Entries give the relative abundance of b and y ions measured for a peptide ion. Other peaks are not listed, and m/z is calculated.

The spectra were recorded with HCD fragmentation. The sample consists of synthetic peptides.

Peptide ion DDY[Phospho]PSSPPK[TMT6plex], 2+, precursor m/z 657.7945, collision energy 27
231.061  4 = b2
329.210  2 = y4++
376.276  12 = y1
421.253  40 = y6++
473.328  9 = y2
474.091  51 = b3
542.768  10 = y7++
570.381  100 = y3
571.144  4 = b4
657.413  4 = y4
744.445  8 = y5
745.208  10 = b6
841.498  40 = y6

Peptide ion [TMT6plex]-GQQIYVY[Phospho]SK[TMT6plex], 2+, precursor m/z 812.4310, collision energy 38
287.192  24 = b1
376.276  31 = y1
415.250  46 = b2
463.308  34 = y2
543.309  100 = b3
656.393  75 = b4
706.337  37 = y3
805.406  27 = y4
819.456  57 = b5
918.525  35 = b6
968.469  53 = y5
1081.553  19 = y6
1161.554  10 = b7
1248.586  3 = b8

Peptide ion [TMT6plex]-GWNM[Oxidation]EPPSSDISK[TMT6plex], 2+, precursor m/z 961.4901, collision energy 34
287.192  15 = b1
376.276  26 = y1
463.308  30 = y2
473.271  19 = b2
481.771  2 = y7++
530.298  17 = y8++
576.392  56 = y3
587.314  30 = b3
691.419  10 = y4
734.349  9 = b4
778.451  10 = y5
863.392  41 = b5
865.483  7 = y6
962.536  21 = y7
1059.588  100 = y8
1188.631  5 = y9
1346.588  6 = b10
1449.709  1 = y11
1459.672  1 = b11

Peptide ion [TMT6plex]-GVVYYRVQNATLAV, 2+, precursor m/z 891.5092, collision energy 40
118.086  12 = y1
189.123  24 = y2
287.192  85 = b1
302.207  2 = y3
386.260  98 = b2
485.328  100 = b3
597.845  6 = b8++
648.392  99 = b4
654.867  25 = b9++
690.385  25 = b10++
740.909  40 = b11++
797.451  17 = b12++
811.455  33 = b5
832.970  6 = b13++
971.563  4 = y9
1066.625  4 = b7
1134.627  7 = y10
1297.690  19 = y11
1308.726  3 = b9
1396.758  10 = y12
1480.811  5 = b11

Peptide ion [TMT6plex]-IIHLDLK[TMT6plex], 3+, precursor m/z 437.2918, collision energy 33
245.184  1 = y2++
297.202  86 = b3++
343.254  25 = b1
353.744  7 = b4++
359.239  2 = y4++
376.276  44 = y1
411.258  68 = b5++
427.768  7 = y5++
456.338  100 = b2
467.800  3 = b6++
484.311  1 = y6++
489.360  57 = y2
593.397  40 = b3
604.387  64 = y3
717.471  16 = y4
821.508  2 = b5

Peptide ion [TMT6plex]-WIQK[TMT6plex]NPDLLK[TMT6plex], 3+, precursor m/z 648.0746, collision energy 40
376.276  89 = y1
407.765  1 = y5++
416.250  88 = b1
489.360  44 = y2
507.829  29 = b4++
529.334  44 = b2
564.850  49 = b5++
602.444  87 = y3
613.377  7 = b6++
643.416  11 = y7++
657.392  39 = b3
670.890  100 = b7++
707.445  15 = y8++
717.471  18 = y4
727.432  19 = b8++
763.987  24 = y9++
783.974  8 = b9++
814.524  89 = y5
928.567  29 = y6
1014.650  5 = b4
1128.693  15 = b5
1285.824  2 = y7
1340.773  5 = b7
1453.857  1 = b8

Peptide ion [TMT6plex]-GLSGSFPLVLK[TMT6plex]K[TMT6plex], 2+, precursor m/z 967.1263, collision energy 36
287.192  76 = b1
376.276  61 = y1
400.276  52 = b2
487.308  38 = b3
544.329  45 = b4
578.415  24 = y6++
631.361  100 = b5
651.949  2 = y7++
723.976  2 = y9++
733.534  50 = y2
767.492  2 = y10++
778.430  85 = b6
846.618  49 = y3
875.482  14 = b7
945.686  26 = y4

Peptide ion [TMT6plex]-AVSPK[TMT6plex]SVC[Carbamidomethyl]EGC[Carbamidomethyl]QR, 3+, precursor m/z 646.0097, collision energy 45
175.119  59 = y1
301.207  100 = b1
303.178  13 = y2
400.276  55 = b2
463.208  4 = y3
471.313  23 = b5++
487.308  46 = b3
514.829  31 = b6++
520.230  59 = y4
564.363  13 = b7++
644.378  10 = b8++
649.272  10 = y5
676.834  2 = y9++
708.900  7 = b9++
725.361  17 = y10++
737.410  8 = b10++
768.877  10 = y11++
809.303  20 = y6
818.411  3 = y12++
908.371  13 = y7
941.618  3 = b5
995.403  28 = y8
1352.661  3 = y9
1449.714  6 = y10
1536.746  3 = y11

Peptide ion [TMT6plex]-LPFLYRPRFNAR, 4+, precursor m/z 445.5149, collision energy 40
175.119  16 = y1
246.156  3 = y2
343.254  100 = b1
360.199  4 = y3
380.714  10 = y6++
424.931  1 = b8+++
440.307  8 = b2
447.251  1 = y10+++
479.602  12 = y11+++
507.267  7 = y4
511.968  1 = b10+++
540.297  2 = y8++
587.375  19 = b3
596.839  4 = y9++
663.369  1 = y5
670.373  4 = y10++
718.899  4 = y11++
760.421  2 = y6

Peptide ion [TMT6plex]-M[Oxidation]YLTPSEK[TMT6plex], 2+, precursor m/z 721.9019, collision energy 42
376.276  40 = y1
377.206  14 = b1
505.318  12 = y2
540.269  8 = b2
592.350  9 = y3
653.353  7 = b3
689.403  100 = y4
754.401  3 = b4
790.451  20 = y5
903.535  7 = y6
1066.598  7 = y7

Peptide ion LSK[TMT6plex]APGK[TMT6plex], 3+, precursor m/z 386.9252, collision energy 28
201.123  9 = b2
265.679  78 = y3++
279.694  22 = b3++
315.213  5 = b4++
363.739  3 = b5++
376.276  12 = y1
433.297  33 = y2
479.826  19 = y5++
523.342  26 = y6++
530.350  100 = y3
558.381  27 = b3
629.418  23 = b4

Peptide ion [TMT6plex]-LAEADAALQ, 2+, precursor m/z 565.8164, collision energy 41
147.076  32 = y1
260.160  6 = y2
343.254  13 = b1
414.291  9 = b2
543.334  18 = b3
614.371  11 = b4
729.398  100 = b5
800.435  50 = b6
871.472  20 = b7

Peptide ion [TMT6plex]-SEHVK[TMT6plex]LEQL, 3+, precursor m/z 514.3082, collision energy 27
132.102  8 = y1
260.160  25 = y2
292.156  31 = b3++
341.690  15 = b4++
389.203  6 = y3
446.245  10 = b2
502.287  4 = y4
520.319  81 = b5++
548.340  4 = y7++
576.861  50 = b6++
583.304  25 = b3
641.382  100 = b7++
682.372  4 = b4
705.411  13 = b8++
859.545  15 = y5
958.613  6 = y6